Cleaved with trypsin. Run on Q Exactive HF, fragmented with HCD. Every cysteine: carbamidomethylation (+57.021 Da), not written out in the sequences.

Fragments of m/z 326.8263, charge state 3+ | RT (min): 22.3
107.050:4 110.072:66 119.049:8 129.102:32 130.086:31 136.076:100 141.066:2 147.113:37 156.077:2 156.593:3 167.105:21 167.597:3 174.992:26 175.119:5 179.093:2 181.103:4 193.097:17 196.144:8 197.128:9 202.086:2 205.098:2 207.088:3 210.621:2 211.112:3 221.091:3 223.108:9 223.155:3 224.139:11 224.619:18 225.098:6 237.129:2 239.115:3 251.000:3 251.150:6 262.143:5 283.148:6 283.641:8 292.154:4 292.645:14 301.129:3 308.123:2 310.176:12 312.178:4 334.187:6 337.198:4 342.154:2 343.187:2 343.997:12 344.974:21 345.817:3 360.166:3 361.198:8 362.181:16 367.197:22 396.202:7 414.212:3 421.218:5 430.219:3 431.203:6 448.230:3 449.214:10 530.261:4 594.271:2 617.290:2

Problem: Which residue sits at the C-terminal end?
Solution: It is lysine (K).

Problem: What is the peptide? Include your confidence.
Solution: [-17.0265]-QLHSYGYK
Confidence in the match: 99%

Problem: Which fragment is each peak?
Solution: 110.072 -> immonium H, 129.102 -> y1-H2O, 130.086 -> y1-NH3, 136.076 -> immonium Y, 147.113 -> y1, 193.097 -> int(YG-CO), 197.128 -> a2, 207.088 -> int(HS-H2O), 221.091 -> int(YG), 223.155 -> int(LH-CO), 225.098 -> int(HS), 251.150 -> int(LH), 308.123 -> int(SYG), 310.176 -> y2, 334.187 -> a3, 362.181 -> b3, 367.197 -> y3, 421.218 -> a4, 431.203 -> b4-H2O, 449.214 -> b4, 530.261 -> y4, 594.271 -> b5-H2O, 617.290 -> y5